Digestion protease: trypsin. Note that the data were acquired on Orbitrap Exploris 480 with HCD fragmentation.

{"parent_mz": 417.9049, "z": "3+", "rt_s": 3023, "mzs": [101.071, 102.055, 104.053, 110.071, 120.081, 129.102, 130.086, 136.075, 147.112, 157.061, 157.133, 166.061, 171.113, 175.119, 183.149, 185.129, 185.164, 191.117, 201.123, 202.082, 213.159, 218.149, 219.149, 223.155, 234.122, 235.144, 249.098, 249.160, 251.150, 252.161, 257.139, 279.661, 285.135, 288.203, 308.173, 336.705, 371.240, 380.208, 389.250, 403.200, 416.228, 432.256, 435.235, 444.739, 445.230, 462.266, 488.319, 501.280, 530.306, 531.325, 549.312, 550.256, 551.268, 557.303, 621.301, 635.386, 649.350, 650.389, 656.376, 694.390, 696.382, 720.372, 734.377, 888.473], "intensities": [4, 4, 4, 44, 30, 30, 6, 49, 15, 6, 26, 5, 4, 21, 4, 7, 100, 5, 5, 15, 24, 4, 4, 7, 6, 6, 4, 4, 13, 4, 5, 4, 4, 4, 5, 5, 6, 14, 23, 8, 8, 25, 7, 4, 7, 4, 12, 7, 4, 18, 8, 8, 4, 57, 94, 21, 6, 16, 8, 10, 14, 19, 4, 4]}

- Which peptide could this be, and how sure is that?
  LHIGHYVGSLR (0.99)

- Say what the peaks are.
  immonium H: 110.07
immonium Y: 136.08
y_1: 175.12
a_2: 223.16
b_2: 251.15
b_5++: 279.66
y_2: 288.20
int. HIG: 308.17
y_10+++: 380.21
y_7++: 416.23
y_4: 432.26
y_8++: 444.74
int. HIGH: 445.23
y_9++: 501.28
y_5: 531.33
y_6: 694.39
y_8: 888.47